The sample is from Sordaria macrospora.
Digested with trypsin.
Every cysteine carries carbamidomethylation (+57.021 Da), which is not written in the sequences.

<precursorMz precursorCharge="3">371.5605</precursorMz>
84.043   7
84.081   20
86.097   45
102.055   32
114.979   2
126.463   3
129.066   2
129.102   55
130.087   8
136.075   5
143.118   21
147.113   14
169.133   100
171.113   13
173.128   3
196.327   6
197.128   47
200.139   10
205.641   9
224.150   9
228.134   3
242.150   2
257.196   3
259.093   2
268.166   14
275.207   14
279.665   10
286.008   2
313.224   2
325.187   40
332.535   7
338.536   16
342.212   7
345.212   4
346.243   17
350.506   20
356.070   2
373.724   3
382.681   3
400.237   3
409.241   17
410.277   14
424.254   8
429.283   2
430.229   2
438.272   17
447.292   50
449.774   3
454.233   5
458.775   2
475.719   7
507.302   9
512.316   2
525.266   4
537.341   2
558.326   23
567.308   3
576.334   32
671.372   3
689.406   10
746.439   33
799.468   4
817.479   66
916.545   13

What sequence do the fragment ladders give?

Precursor m/z 371.5605, charge 3+, neutral mass 1111.660 Da.

The y series is read from the C-terminus and starts from water plus a proton (19.018):
y1 147.113: +128.095 = K
y2 275.207: +128.094 = K
y3 346.243: +71.036 = A
y4 447.292: +101.049 = T
y5 576.334: +129.042 = E
y7 746.439: +170.105 = tentatively A + V, or G + L/I, order unknown
y8 817.479: +71.040 = A
y9 916.545: +99.066 = V
The whole peptide (MH+) lies 196.12 above the last y ion, matching tentatively P + V, order unknown

b series, read from the N-terminus, beginning at a proton (1.007):
b2 197.128: +196.121 = tentatively P + V, order unknown
b 424.254: +227.126 = tentatively A + R, or L/I + N, or Q + V, order unknown
b 537.341: +113.087 = L/I

Joining the ladders at b 424.254 and y 746.439: 57.02 = G

From these steps alone: <gap 196.121>VAGLETAKK. L = Leu or Ile.

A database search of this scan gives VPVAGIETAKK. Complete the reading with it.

196.121: VP, 196.121 by calculation
Whole peptide: calculated 1111.660 Da, measured 1111.660.

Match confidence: confident, 99%
Annotation: 147.11 [y(1)], 275.21 [y(2)], 346.24 [y(3)], 447.29 [y(4)], 224.15 [y(4)++], 576.33 [y(5)], 345.21 [y(6)++], 746.44 [y(7)], 373.72 [y(7)++], 817.48 [y(8)], 409.24 [y(8)++], 916.55 [y(9)], 458.78 [y(9)++], 507.30 [y(10)++], 338.54 [y(10)+++], 197.13 [b(2)], 424.25 [b(5)], 537.34 [b(6)], 129.10 [y(1)-H2O], 130.09 [y(1)-NH3], 257.20 [y(2)-H2O], 429.28 [y(4)-H2O], 558.33 [y(5)-H2O], 279.67 [y(5)-H2O++], 799.47 [y(8)-H2O], 400.24 [y(8)-H2O++], 449.77 [y(9)-H2O++], 169.13 [a(2)], 129.07 [int(AG)], 143.12 [int(VA-CO)], 171.11 [int(VA)], 200.14 [int(AK)], 228.13 [int(VAG)], 242.15 [int(AGI)], 268.17 [int(PVA)], 325.19 [int(PVAG)], 430.23 [int(ETAK)], 438.27 [int(PVAGI)], 84.04 [imm. E-H2O], 84.08 [imm. K-NH3], 86.10 [imm. L/I], 102.06 [imm. E]